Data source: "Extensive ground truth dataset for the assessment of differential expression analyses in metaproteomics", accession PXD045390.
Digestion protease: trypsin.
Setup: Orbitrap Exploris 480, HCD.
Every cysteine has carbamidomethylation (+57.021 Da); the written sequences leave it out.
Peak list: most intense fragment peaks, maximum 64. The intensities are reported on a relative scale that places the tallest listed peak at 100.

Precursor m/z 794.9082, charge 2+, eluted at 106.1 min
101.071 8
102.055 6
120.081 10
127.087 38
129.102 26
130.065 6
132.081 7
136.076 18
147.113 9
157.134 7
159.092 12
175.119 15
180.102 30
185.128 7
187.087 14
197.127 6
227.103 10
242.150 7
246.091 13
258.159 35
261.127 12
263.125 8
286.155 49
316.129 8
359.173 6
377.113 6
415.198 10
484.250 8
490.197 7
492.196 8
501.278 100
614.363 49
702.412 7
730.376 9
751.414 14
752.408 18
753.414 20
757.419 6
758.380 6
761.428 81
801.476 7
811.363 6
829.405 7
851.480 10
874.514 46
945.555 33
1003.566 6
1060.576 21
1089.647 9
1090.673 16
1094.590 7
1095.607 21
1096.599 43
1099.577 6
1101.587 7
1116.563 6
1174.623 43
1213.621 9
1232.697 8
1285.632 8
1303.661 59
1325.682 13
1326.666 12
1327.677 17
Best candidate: VWENDALFLPQTR
Estimated confidence: 99%
Other candidates: none
Modified residues: none; Monoisotopic mass: 1587.8045 Da; Error: -1.7 ppm; Share of listed intensity explained: 54%; Cleavages seen: 9 of 12; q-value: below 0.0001; Neutral mass: 1587.802 Da; Stretches of unproven order: V1-W2, P10-T12
Labelled peaks: immonium Q at 101.071, immonium E at 102.055, immonium F at 120.081, int. AL-CO at 157.134, immonium W at 159.092, y1 at 175.119, int. AL at 185.128, a2 at 258.159, b2 at 286.155, int. WE at 316.129, b3 at 415.198, y4-NH3 at 484.250, y4 at 501.278, y5 at 614.363, y6 at 761.428, b7-NH3 at 811.363, y7 at 874.514, y8 at 945.555, y9 at 1060.576, y10 at 1174.623, y11 at 1303.661